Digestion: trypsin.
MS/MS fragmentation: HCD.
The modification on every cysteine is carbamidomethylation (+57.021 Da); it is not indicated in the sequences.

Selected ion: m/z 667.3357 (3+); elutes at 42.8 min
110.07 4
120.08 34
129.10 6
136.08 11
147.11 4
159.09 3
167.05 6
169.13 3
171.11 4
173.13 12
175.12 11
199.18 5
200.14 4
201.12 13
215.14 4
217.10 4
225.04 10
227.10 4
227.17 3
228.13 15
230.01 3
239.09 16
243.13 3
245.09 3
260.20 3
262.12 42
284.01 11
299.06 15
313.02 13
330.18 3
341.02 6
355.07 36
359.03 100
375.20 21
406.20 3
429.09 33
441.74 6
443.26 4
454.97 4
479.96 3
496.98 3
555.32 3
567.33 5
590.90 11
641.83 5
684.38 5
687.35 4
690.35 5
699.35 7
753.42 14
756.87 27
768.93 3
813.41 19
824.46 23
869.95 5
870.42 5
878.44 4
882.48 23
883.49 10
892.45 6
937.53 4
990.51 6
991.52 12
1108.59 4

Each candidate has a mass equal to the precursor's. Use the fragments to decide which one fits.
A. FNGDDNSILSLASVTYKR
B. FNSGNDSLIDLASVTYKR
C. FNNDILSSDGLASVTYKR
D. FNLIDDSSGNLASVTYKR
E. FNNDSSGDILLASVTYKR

D

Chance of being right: 0.90
Matched peaks: 262.12 = b2; 120.08 = immonium F; 756.87 = y14²⁺; 824.46 = y7; 375.20 = b3; 813.41 = y15²⁺; 753.42 = y6; 175.12 = y1; 136.08 = immonium Y; 699.35 = y13²⁺; 869.95 = y16²⁺; 567.33 = y4; 641.83 = y12²⁺; 690.35 = y13-H2O²⁺; 1108.59 = y10; 937.53 = y8; 245.09 = b2-NH3